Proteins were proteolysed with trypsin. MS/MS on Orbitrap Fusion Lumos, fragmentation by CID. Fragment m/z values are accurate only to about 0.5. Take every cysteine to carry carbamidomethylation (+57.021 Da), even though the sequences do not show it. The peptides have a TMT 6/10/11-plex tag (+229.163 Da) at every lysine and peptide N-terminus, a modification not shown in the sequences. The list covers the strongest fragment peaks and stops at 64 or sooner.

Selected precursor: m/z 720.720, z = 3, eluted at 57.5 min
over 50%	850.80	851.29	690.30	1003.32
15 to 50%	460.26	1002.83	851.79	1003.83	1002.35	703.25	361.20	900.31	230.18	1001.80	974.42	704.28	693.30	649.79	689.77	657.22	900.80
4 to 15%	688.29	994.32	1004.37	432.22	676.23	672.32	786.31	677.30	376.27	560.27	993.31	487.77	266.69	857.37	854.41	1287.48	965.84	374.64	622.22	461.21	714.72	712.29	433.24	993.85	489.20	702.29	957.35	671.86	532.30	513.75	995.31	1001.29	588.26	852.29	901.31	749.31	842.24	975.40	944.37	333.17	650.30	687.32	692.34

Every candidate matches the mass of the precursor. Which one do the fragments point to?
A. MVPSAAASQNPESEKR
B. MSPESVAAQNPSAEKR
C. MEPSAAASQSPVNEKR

Candidate A: MVPSAAASQNPESEKR. Match counts for b and y ions: 14 for A, 7 for B and 6 for C.

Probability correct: 99%
Peak annotations:
y2^2 266.69
a1 333.17
b1 361.20
a2 432.22
b2 460.26
b2 isotope 461.21
y6^2 487.77
y2 532.30
a5 687.32
y10^2 688.29
b6 786.31
y14^2 850.80
b7 857.37
y15^2 900.31
b8 944.37
y6 974.42
y6 isotope 975.40
b15^2 993.85